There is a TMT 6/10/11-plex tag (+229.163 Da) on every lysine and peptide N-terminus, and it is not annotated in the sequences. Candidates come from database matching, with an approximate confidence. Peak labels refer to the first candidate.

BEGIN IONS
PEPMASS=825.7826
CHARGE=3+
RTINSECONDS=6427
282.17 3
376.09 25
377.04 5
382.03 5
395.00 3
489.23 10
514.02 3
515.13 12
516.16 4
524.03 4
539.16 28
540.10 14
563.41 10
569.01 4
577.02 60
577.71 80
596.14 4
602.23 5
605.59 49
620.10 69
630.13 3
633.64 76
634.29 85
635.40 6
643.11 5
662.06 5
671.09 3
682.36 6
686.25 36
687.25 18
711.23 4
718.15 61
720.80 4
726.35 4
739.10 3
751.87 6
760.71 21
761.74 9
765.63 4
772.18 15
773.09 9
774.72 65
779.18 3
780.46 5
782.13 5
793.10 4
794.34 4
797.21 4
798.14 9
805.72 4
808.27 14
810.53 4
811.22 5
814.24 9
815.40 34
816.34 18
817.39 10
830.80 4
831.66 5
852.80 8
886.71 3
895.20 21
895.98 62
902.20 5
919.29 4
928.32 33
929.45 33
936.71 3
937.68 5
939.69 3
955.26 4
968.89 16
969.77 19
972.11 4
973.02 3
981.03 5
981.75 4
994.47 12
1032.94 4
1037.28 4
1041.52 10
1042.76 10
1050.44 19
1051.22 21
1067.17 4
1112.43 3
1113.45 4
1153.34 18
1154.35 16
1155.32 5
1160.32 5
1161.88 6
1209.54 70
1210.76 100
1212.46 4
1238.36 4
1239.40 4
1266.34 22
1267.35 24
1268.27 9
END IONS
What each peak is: 376.09 = y1+ +K, 539.16 = y2+ +Y, 686.25 = y3+ +F, 815.40 = y4+ +E, 928.32 = y5+ +L, 1112.43 = y7+ +AL, 1209.54 = y8+ +P, 605.59 = y8++, 852.80 = y12++, 981.03 = y14++ +QE, 515.13 = b3+ +IGD, 643.11 = b4+ +Q, 772.18 = b5+ +E, 919.29 = b6+ +F, 1153.34 = b8+ +D[Dehydrated]H, 577.71 = b8++, 1266.34 = b9+ +L, 634.29 = b9++, 682.36 = b10++ +P, 718.15 = b11++ +A, 774.72 = b12++ +L, 830.80 = b13++ +L, 895.20 = b14++ +E, 968.89 = b15++ +F, 1050.44 = b16++ +Y, 1041.52 = y6+ or b16-H2O++, 377.04 = y1+ 13C, 516.16 = b3+ 13C, 687.25 = y3+ 13C, 773.09 = b5+ 13C, 816.34 = y4+ 13C, 1154.35 = b8+ 13C
Possible peptides: {"IGDQEFD[Dehydrated]HLPALLEFYK": "85%", "something unlisted": "15%"}
Calculated monoisotopic mass: 2474.3251 Da
Error: +0.3 ppm
Share of listed intensity explained: 50%
Stretches of unproven order: I1-D3, D7-H8

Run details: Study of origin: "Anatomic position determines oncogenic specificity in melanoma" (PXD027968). The material is from Homo sapiens. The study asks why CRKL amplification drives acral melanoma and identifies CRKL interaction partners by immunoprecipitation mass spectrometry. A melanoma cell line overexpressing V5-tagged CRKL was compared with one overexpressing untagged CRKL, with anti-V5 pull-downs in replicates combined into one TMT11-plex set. Protein digestion was performed with trypsin. Instrument and fragmentation method: Orbitrap Fusion Lumos, CID. The fragment scans are low resolution (about ±0.5 m/z).